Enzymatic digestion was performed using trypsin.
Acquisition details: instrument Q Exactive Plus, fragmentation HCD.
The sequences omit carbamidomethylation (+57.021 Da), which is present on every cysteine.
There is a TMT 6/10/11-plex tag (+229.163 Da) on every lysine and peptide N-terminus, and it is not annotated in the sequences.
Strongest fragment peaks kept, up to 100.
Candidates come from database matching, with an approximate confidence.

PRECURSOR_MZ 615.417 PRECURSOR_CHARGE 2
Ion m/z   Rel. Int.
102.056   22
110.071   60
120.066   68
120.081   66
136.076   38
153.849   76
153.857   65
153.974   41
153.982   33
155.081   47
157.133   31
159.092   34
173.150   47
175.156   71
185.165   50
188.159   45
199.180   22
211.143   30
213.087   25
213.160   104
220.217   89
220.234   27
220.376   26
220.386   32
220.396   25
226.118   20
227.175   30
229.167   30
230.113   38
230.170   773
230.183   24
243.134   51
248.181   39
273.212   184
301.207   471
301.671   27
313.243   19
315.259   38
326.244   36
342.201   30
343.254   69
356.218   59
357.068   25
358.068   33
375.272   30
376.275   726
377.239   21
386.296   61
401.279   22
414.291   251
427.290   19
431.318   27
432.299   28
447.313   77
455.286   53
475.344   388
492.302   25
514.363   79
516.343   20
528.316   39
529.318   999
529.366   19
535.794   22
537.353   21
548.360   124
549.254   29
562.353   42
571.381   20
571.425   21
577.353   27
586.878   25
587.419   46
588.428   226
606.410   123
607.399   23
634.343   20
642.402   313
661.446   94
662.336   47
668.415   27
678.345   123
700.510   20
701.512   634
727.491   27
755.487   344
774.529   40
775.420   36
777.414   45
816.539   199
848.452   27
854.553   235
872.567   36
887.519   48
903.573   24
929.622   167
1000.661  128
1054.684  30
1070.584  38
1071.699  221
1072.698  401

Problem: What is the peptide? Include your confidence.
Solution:
#1 ALDLLVK (prob. 99%)

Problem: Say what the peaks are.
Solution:
185.165 internal-LV-CO
199.180 internal-LL-CO
213.160 internal-LV
227.175 internal-LL
230.170 cleaved tag
273.212 a1
301.207 b1
326.244 internal-LLV
342.201 internal-LDL
376.275 y1
386.296 a2
414.291 b2
455.286 internal-LDLL
475.344 y2
529.318 b3
588.428 y3
606.410 parent-H2O^2+
642.402 b4
701.512 y4
727.491 a5
755.487 b5
816.539 y5
854.553 b6
929.622 y6

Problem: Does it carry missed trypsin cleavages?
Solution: No missed cleavages.

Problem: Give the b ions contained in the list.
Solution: b1, b2, b3, b4, b5 and b6.